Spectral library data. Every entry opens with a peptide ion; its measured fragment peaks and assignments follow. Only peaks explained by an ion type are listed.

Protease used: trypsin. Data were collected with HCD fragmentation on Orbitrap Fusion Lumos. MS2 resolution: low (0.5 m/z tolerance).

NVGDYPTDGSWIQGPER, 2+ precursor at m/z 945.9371
175.1 14 y1
186.1 25 a2
214.1 14 b2
386.2 15 b4
458.3 16 y4
568.2 10 y5-H2O
569.3 10 y5-NH3
586.3 11 y5
671.9 23 y12(2+)
699.4 14 y6
885.4 22 y7
886.4 11 y7 isotope
1029.6 30 y9
1030.6 12 y9 isotope
1245.6 13 y11
1342.7 100 y12
1343.7 69 y12 isotope
Confidence: 0.99